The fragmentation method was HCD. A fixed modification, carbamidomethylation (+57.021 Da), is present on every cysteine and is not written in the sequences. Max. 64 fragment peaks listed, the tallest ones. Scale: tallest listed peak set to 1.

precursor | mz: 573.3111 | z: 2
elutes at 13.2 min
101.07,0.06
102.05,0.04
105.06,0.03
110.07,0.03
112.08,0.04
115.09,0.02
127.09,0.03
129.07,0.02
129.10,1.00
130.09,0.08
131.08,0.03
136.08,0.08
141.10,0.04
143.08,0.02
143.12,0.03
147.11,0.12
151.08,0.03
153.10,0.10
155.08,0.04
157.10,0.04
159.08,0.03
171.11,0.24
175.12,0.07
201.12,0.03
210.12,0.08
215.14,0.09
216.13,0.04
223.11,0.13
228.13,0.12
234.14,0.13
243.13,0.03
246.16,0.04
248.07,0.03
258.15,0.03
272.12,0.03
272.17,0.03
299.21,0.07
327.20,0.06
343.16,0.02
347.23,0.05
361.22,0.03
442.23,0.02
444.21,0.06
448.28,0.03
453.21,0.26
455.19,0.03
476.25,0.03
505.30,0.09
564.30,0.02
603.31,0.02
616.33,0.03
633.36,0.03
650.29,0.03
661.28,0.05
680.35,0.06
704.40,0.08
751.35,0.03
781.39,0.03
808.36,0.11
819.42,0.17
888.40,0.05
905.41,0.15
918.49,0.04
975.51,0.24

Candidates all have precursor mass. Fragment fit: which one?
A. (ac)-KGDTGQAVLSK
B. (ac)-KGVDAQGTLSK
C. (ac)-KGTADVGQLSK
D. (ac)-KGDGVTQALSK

The answer is B, (ac)-KGVDAQGTLSK.

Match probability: 99%
Fragment annotation: 101.07 [imm. Q], 129.10 [y1-H2O+], 130.09 [y1-NH3+], 143.12 [a1+], 147.11 [y1+], 171.11 [b1+], 210.12 [b2-H2O+], 216.13 [y2-H2O+], 228.13 [b2+], 234.14 [y2+], 272.12 [internal GVD], 299.21 [a3+], 327.20 [b3+], 343.16 [internal GVDA], 347.23 [y3+], 442.23 [b4+], 448.28 [y4+], 505.30 [y5+], 564.30 [precursor-H2O++], 616.33 [y6-NH3+], 633.36 [y6+], 704.40 [y7+], 781.39 [b8-H2O+], 819.42 [y8+], 918.49 [y9+], 975.51 [y10+]